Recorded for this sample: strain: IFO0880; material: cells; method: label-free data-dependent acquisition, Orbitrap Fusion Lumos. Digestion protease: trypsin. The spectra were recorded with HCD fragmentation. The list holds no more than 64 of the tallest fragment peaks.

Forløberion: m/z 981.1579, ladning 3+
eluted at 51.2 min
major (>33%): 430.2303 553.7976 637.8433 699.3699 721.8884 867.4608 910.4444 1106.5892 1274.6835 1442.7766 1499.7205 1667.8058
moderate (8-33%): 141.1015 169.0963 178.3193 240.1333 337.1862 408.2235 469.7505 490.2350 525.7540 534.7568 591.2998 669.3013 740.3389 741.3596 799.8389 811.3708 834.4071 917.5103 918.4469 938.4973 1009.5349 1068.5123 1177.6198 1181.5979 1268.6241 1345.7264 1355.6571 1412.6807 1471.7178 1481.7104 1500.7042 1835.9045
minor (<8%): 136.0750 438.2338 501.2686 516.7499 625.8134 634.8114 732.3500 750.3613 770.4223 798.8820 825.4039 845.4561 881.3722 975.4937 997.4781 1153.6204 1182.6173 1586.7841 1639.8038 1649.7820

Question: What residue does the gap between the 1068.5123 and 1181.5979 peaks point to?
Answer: The gap is 113.0856, which matches leucine or isoleucine (L/I), residue mass 113.0841.

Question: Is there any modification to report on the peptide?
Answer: No.

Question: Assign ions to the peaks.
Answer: 141.1015: int. PA-CO | 169.0963: int. PA | 240.1333: int. APA | 337.1862: int. PAPA | 408.2235: int. PAPAA | 430.2303: y4 | 438.2338: int. PAPTA | 469.7505: y10^2 | 490.2350: b10-H2O^2 | 501.2686: y5 | 525.7540: b11-H2O^2 | 534.7568: b11^2 | 553.7976: y12^2 | 591.2998: b12^2 | 625.8134: b13-H2O^2 | 634.8114: b13^2 | 637.8433: y14^2 | 669.3013: b6 | 699.3699: y7 | 721.8884: y16^2 | 740.3389: b7 | 741.3596: b16-H2O^2 | 750.3613: b16^2 | 798.8820: b17^2 | 811.3708: b8 | 825.4039: b18-H2O^2 | 834.4071: b18^2 | 867.4608: y9 | 910.4444: b9 | 918.4469: b20^2 | 938.4973: y10 | 975.4937: parent-NH3^3 | 997.4781: b10 | 1009.5349: y11 | 1068.5123: b11 | 1106.5892: y12 | 1177.6198: y13 | 1181.5979: b12 | 1268.6241: b13 | 1274.6835: y14 | 1345.7264: y15 | 1355.6571: b14 | 1412.6807: b15 | 1442.7766: y16 | 1471.7178: a16 | 1481.7104: b16-H2O | 1499.7205: b16 | 1639.8038: a18 | 1649.7820: b18-H2O | 1667.8058: b18 | 1835.9045: b20

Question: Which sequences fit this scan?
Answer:
1. EGRNPDAAVSALSSGSPAPAPAAPAPTAPGEK: 98%